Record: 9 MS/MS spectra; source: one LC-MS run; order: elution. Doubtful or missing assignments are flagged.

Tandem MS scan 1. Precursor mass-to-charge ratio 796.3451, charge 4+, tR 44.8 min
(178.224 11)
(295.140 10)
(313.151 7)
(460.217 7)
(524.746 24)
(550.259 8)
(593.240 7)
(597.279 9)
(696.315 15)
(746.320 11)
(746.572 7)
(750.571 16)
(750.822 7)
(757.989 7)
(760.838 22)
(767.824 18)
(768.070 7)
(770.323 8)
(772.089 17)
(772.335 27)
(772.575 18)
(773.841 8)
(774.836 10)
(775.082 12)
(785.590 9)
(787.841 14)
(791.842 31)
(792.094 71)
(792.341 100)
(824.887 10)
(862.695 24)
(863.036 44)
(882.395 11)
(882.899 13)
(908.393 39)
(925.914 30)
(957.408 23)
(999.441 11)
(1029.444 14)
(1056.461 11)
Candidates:
#1 PSQFHGEQC[+57.0215]NFSDKEVEDC[+57.0215]VSNRPC[+57.0215]R | probable, 90%
Formula: C129H196N42O47S3
Theoretical neutral mass: 3181.3400 Da
Precursor error: +3.5 ppm
Matched intensity: 71%
Bond coverage: 12 of 25
Order not shown by the fragments: P1-Q3, G6-Q8, V16-D18, C19-R26
Identified fragments: 295.140 -> b3-H2O, 313.151 -> b3, 460.217 -> b4, 524.746 -> y8++, 550.259 -> y13+++, 593.240 -> b10++, 597.279 -> b5, 696.315 -> y11++, 757.989 -> y18+++, 760.838 -> y12++, 791.842 -> parent-H2O++++, 792.094 -> parent-NH3++++, 792.341 -> parent-NH3++++ isotope, 824.887 -> y13++, 862.695 -> y21+++, 863.036 -> y21+++ isotope, 882.395 -> y14++, 882.899 -> y14++ isotope, 908.393 -> y22+++, 925.914 -> y15++, 957.408 -> y23+++, 999.441 -> y16++, 1056.461 -> y17++

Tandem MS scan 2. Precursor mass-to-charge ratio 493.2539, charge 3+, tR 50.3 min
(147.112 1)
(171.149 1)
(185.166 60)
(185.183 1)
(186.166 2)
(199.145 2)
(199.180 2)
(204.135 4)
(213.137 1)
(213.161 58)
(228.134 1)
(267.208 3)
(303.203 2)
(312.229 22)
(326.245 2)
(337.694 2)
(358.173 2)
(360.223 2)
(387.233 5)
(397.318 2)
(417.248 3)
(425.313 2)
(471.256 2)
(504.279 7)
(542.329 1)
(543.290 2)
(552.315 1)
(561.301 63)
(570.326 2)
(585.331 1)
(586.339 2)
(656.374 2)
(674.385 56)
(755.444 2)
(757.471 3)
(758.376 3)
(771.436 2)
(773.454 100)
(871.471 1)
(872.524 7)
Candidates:
#1 TSC[+57.0215]GNALVLGVGGSGK isolated at M+1 | unlikely, 30%
#2 TSC[+57.0215]GNALLVGVGGSGK isolated at M+1 | unlikely, 20%
Identified fragments (top candidate): 147.112 -> y1, 185.166 -> internal LV-CO, 186.166 -> internal LV-CO isotope, 204.135 -> y2, 213.161 -> internal LV, 326.245 -> internal LVL, 337.694 -> y8++, 387.233 -> y9++, 504.279 -> y6, 543.290 -> y7-H2O, 561.301 -> y7, 656.374 -> y8-H2O, 674.385 -> y8, 755.444 -> y9-H2O, 773.454 -> y9

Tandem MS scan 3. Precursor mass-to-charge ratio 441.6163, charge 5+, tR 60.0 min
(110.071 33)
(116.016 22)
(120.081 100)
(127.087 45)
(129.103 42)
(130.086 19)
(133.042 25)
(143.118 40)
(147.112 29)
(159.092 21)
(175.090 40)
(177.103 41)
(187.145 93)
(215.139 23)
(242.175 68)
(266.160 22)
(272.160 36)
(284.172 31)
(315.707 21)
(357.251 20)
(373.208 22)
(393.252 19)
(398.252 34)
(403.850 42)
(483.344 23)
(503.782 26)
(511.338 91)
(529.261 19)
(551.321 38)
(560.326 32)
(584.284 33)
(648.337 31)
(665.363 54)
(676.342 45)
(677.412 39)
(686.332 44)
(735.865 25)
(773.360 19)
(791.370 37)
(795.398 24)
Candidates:
#1 TLGLC[+57.0215]GMVWEHKDGTAYHK isolated at M+1 | probable, 90%
Formula: C97H147N27O28S2
Theoretical neutral mass: 2202.0350 Da
Matched intensity: 39%
Bond coverage: 8 of 18
Order not shown by the fragments: T1-L2, L4-M7, W9-K12, G14-Y17
Identified fragments: 110.071 -> immonium H, 129.103 -> y1-H2O, 130.086 -> y1-NH3, 133.042 -> immonium C(cam), 147.112 -> y1, 159.092 -> immonium W, 187.145 -> a2, 215.139 -> b2, 266.160 -> y2-H2O, 272.160 -> b3, 284.172 -> y2, 584.284 -> b6-H2O, 676.342 -> y6, 686.332 -> y11++, 735.865 -> y12++, 773.360 -> y7-H2O, 791.370 -> y7

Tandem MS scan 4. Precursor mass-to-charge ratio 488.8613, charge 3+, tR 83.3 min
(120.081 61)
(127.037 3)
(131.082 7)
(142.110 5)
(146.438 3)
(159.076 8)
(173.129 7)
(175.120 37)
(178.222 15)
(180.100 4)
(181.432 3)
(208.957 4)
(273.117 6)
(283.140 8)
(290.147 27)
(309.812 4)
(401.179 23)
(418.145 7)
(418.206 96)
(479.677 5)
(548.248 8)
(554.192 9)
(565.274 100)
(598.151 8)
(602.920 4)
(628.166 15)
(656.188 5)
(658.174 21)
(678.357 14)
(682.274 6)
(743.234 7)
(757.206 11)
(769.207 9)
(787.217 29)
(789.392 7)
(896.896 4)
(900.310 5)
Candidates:
#1 ASSIMDELFQDR with an iron(III) ion in place of three protons (+52.911 Da) (unlocalised) | probable, 90%
Identified fragments: 120.081 -> immonium F, 131.082 -> a2, 159.076 -> b2, 175.120 -> y1, 273.117 -> y2-NH3, 283.140 -> y4++, 290.147 -> y2, 401.179 -> y3-NH3, 418.206 -> y3, 548.248 -> y4-NH3, 565.274 -> y4, 658.174 -> b6, 678.357 -> y5, 769.207 -> b7-H2O, 787.217 -> b7, 789.392 -> y6-H2O

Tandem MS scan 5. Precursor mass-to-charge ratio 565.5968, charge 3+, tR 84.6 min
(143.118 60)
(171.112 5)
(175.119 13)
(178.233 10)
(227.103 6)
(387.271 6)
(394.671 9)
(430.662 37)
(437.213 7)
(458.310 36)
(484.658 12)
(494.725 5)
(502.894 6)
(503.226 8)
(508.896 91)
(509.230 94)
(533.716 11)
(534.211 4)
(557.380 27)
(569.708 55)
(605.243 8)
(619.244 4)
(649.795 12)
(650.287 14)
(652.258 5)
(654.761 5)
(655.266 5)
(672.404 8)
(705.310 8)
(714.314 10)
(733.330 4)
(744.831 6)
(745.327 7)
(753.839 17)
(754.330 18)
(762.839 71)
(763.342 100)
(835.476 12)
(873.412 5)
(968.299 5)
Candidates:
#1 GIPEFYDYDVALVR with a calcium ion in place of two protons (+37.947 Da) (unlocalised) | probable, 90%
Identified fragments: 143.118 -> a2, 171.112 -> b2, 175.119 -> y1, 387.271 -> y3, 458.310 -> y4, 494.725 -> y8++, 508.896 -> y12+++, 509.230 -> y12+++ isotope, 557.380 -> y5, 649.795 -> y10++, 672.404 -> y6, 705.310 -> y11-H2O++, 714.314 -> y11++, 753.839 -> y12-H2O++, 754.330 -> y12-NH3++, 762.839 -> y12++, 763.342 -> y12++ isotope, 835.476 -> y7

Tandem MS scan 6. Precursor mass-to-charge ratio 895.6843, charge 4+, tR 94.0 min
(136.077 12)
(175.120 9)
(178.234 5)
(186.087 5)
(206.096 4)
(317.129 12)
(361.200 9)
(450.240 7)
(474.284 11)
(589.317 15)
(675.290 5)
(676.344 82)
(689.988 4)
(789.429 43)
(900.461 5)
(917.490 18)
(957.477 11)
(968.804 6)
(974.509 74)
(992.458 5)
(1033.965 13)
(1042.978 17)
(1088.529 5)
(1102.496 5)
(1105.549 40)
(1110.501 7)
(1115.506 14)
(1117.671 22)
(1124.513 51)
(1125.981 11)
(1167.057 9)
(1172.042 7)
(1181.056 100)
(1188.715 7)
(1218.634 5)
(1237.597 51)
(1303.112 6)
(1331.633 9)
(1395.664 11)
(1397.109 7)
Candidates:
#1 FVTHTTC[+57.0215]QDSLGLQEHETYLIMGQISDLWR isolated at M+1 | probable, 90%
Formula: C157H240N42O50S2
Theoretical neutral mass: 3577.6970 Da
Matched intensity: 88%
Bond coverage: 13 of 29
Order not shown by the fragments: F1-E17
Identified fragments: 136.077 -> immonium Y, 175.120 -> y1, 186.087 -> internal GQ, 317.129 -> internal MGQ, 361.200 -> y2, 450.240 -> y7-H2O++, 474.284 -> y3, 589.317 -> y4, 676.344 -> y5, 789.429 -> y6, 900.461 -> y7-NH3, 917.490 -> y7, 957.477 -> y8-NH3, 974.509 -> y8, 992.458 -> b17++, 1033.965 -> b18-H2O++, 1042.978 -> b18++, 1088.529 -> y9-NH3, 1105.549 -> y9, 1115.506 -> b19-H2O++, 1124.513 -> b19++, 1172.042 -> b20-H2O++, 1181.056 -> b20++, 1218.634 -> y10, 1237.597 -> b21++, 1303.112 -> b22++, 1331.633 -> b23++, 1395.664 -> b24++

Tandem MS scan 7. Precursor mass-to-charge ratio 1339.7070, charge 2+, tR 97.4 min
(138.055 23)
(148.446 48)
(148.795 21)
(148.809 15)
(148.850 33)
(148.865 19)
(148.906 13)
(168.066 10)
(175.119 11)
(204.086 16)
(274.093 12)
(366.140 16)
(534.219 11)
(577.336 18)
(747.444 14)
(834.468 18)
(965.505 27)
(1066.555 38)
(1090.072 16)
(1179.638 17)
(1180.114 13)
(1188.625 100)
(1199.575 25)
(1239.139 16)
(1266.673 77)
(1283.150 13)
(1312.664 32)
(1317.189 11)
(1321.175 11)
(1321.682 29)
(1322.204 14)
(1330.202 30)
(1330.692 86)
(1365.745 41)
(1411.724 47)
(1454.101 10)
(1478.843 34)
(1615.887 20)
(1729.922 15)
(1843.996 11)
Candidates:
#1 LSTPTYGDLNHLVSLTMSGITTSLR isolated at M+1 | confident, 99%
Formula: C116H193N31O39S
Theoretical neutral mass: 2676.3793 Da
Matched intensity: 67%
Bond coverage: 14 of 24
Order not shown by the fragments: L1-S2, P4-L9, G19-I20, T21-L24
Identified fragments: 175.119 -> y1, 534.219 -> internal PTYGD, 577.336 -> y5, 747.444 -> y7, 834.468 -> y8, 965.505 -> y9, 1066.555 -> y10, 1179.638 -> y11, 1180.114 -> y22-NH3++, 1188.625 -> y22++, 1199.575 -> b11, 1239.139 -> y23++, 1266.673 -> y12, 1312.664 -> b12, 1330.202 -> parent-H2O++, 1330.692 -> parent-NH3++, 1365.745 -> y13, 1411.724 -> b13, 1478.843 -> y14, 1615.887 -> y15, 1729.922 -> y16

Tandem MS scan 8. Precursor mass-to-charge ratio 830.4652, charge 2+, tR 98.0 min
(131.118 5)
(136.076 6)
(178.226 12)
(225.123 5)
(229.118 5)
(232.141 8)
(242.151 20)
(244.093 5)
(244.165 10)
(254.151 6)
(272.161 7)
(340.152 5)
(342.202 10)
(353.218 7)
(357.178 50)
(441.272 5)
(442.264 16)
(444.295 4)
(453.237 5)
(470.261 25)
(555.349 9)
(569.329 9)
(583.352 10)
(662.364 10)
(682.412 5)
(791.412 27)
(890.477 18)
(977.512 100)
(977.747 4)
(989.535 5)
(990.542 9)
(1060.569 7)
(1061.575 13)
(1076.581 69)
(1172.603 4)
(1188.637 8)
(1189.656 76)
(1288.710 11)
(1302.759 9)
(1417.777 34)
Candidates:
#1 LQDILVSVESMVIGR isolated at M+1 | confident, 99%
Formula: C72H127N19O23S
Theoretical neutral mass: 1657.9073 Da
Matched intensity: 81%
Bond coverage: 10 of 14
Order not shown by the fragments: L1-Q2, S10-M11, V12-I13, G14-R15
Identified fragments: 225.123 -> b2-NH3, 229.118 -> internal DI, 232.141 -> y2, 242.151 -> b2, 244.093 -> internal QD, 340.152 -> b3-NH3, 342.202 -> internal DIL, 357.178 -> b3, 441.272 -> internal DILV, 442.264 -> a4, 444.295 -> y4, 453.237 -> b4-NH3, 470.261 -> b4, 555.349 -> a5, 583.352 -> b5, 662.364 -> y6, 682.412 -> b6, 791.412 -> y7, 890.477 -> y8, 977.512 -> y9, 1076.581 -> y10, 1189.656 -> y11, 1302.759 -> y12, 1417.777 -> y13

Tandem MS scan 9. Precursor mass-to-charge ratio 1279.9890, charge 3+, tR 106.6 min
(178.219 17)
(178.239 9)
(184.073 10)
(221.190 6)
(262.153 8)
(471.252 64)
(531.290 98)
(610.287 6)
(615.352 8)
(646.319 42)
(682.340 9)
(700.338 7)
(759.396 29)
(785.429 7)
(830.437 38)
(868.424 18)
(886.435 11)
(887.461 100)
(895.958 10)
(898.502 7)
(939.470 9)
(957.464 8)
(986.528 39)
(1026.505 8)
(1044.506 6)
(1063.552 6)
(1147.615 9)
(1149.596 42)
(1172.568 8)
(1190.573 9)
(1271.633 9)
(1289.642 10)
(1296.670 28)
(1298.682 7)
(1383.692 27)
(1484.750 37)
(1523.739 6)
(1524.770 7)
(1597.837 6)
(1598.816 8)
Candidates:
#1 TLSETWSVASGAVFSPVALFSTLTSFYVGALDPTASR isolated at M+2 | probable, 90%
Formula: C176H267N41O55
Theoretical neutral mass: 3834.9356 Da
Matched intensity: 73%
Bond coverage: 15 of 36
Order not shown by the fragments: T1-A12, F14-S15, P16-T22, P33-A35, S36-R37
Identified fragments: 262.153 -> y2, 531.290 -> y5, 615.352 -> internal PVALFS, 646.319 -> y6, 700.338 -> b6-H2O, 759.396 -> y7, 830.437 -> y8, 886.435 -> b8-H2O, 887.461 -> y9, 957.464 -> b9-H2O, 986.528 -> y10, 1044.506 -> b10-H2O, 1149.596 -> y11, 1172.568 -> b12-H2O, 1190.573 -> b12, 1271.633 -> b13-H2O, 1289.642 -> b13, 1296.670 -> y12, 1383.692 -> y13, 1484.750 -> y14, 1523.739 -> b15, 1597.837 -> y15

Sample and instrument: Cleaved with trypsin. Recorded with HCD fragmentation (instrument: Orbitrap Fusion Lumos).